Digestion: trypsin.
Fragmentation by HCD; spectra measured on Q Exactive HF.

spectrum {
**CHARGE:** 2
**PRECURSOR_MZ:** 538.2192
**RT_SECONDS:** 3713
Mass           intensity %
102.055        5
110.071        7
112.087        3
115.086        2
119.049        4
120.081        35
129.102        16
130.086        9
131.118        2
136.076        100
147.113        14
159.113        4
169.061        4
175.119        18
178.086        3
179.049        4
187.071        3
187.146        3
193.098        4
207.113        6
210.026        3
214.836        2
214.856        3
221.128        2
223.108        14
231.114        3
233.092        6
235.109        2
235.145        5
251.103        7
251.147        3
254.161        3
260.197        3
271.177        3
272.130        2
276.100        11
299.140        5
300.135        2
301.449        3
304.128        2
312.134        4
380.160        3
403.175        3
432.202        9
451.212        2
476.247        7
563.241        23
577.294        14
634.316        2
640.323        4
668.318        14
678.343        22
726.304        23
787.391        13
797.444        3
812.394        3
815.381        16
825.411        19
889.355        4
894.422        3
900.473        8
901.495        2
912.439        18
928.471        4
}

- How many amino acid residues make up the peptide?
  The peptide is 8 residues long.

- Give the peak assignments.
  136.076 Imm-Y | 726.304 y5 | 563.241 y4 | 276.100 y2 | 432.202 y3 | 102.055 a1 | 169.061 b2-H2O | 889.355 y6 | 179.049 y1 | 187.071 b2 | 112.087 Imm-R-NH3 | 451.212 int. YMR

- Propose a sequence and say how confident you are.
  EGYYMRPC(+57.02)
Estimated probability: 0.99
Other contenders: -

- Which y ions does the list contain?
  y1, y2, y3, y4, y5 and y6.